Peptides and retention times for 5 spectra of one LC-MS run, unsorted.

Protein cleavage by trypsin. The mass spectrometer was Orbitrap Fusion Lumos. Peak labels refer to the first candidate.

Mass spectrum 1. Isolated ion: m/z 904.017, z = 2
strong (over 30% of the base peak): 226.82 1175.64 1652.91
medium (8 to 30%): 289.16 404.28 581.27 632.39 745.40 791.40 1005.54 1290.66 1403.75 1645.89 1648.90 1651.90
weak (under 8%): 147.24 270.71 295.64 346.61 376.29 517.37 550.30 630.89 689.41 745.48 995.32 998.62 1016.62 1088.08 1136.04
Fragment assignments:
y2 289.16
y4 581.27
y6 791.40
y8 1005.54
y10 1175.64
y11 1290.66
y12 1403.75
b1 404.28
b2 517.37
b3 632.39
b4 689.41
b7 1016.62
b7-H2O 998.62
a1 376.29
Best candidate: (tmtpro)-VLN(deam)GITLPIYENR, almost certain, 99%
RT: 86.4 min

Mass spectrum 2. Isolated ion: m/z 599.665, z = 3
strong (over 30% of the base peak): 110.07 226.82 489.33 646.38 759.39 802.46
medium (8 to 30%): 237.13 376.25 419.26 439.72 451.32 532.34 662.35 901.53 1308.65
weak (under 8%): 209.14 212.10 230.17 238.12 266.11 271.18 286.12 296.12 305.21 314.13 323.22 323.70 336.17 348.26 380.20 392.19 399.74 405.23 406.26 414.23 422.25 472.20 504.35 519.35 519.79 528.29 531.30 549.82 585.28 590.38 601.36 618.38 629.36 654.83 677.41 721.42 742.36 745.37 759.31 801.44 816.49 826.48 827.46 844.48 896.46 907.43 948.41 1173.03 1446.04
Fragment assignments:
y4 531.30
y5 662.35
y6 759.39
y6++ 380.20
y7 896.46
y11 1308.65
y11++ 654.83
b1 376.25
b2 489.33
b5 802.46
b6 901.53
y2-NH3 271.18
y6-NH3 742.36
a1 348.26
internal VH-CO 209.14
internal VH 237.13
internal PMG 286.12
internal PTN(deam)-H2O 296.12
internal PTN(deam) 314.13
internal PMGW 472.20
internal PMGWL 585.28
immonium H 110.07
tag ion 305.21
Best candidate: (tmtpro)-AIPTN(deam)VHPMGWLR, almost certain, 98%
RT: 74.1 min

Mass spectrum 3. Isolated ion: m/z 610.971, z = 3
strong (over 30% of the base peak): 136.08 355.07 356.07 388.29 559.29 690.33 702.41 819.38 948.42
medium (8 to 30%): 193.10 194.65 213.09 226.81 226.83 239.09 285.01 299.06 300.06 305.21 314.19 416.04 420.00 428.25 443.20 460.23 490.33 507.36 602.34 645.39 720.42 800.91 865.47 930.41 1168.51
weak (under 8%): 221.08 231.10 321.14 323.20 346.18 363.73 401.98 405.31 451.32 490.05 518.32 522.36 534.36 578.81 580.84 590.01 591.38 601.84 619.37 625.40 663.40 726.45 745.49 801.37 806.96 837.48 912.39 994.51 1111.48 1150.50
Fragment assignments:
y3 346.18
y4 460.23
y5 559.29
y6 690.33
y7 819.38
y8 948.42
y9 1111.48
y10 1168.51
y11++ 800.91
b2 231.10
b3 663.40
b4 720.42
y4-NH3 443.20
y7-H2O 801.37
y8-H2O 930.41
y10-H2O 1150.50
b2-H2O 213.09
b3-H2O 645.39
b3-H2O++ 323.20
b4-H2O 702.41
b5-H2O 865.47
b6-H2O 994.51
internal K(tmtpro)G 490.33
internal TK(tmtpro) 534.36
internal TK(tmtpro)G 591.38
immonium Y 136.08
tag ion 305.21
Best candidate: ETK(tmtpro)GYEEMVNNGR, almost certain, 99%
RT: 40.8 min

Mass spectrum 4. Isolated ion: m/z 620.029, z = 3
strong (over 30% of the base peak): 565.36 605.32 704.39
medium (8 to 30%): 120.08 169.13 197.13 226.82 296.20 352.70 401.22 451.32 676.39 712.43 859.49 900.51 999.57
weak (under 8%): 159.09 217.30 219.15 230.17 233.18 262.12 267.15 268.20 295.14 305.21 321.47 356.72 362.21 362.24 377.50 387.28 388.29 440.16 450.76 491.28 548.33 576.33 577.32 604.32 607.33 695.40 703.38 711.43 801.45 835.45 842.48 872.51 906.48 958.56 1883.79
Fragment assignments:
y1 451.32
y2 565.36
y3 712.43
y3++ 356.72
y4 859.49
y5 958.56
b1 362.24
b2 491.28
b3 605.32
b4 704.39
b5 801.45
b6 900.51
b7 999.57
y2-NH3 548.33
y3-NH3 695.40
y4-NH3 842.48
a3 577.32
a4 676.39
a6 872.51
internal VP-CO 169.13
internal VP 197.13
internal FN 262.12
internal FF-CO 267.15
internal FF 295.14
internal VPV 296.20
immonium F 120.08
tag ion 305.21
Best candidate: (tmtpro)-GQ(deam)NVPVVFFNK(tmtpro), highly likely, 95%
RT: 80.8 min

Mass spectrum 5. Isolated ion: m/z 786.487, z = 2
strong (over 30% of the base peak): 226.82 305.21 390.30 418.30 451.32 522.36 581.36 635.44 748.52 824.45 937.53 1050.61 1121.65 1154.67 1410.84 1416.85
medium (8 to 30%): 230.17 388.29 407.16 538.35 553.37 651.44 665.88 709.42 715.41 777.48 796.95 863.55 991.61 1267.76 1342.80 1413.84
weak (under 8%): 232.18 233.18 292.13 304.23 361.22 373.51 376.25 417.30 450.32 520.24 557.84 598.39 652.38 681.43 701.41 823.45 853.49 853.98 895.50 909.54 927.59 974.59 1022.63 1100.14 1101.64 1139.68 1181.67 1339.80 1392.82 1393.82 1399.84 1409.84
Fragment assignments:
y1 451.32
y2 522.36
y3 635.44
y4 748.52
y5 863.55
y6 991.61
y7 1154.67
b1 418.30
b2 581.36
b3 709.42
b4 824.45
b5 937.53
b6 1050.61
b7 1121.65
y6-NH3 974.59
a1 390.30
a2 553.37
a3 681.43
a6 1022.63
p-H2O++ 777.48
internal YQ 292.13
internal YQD 407.16
internal YQDI 520.24
tag ion 305.21
Best candidate: (tmtpro)-IYQDILAK(tmtpro), almost certain, 99%
RT: 77.5 min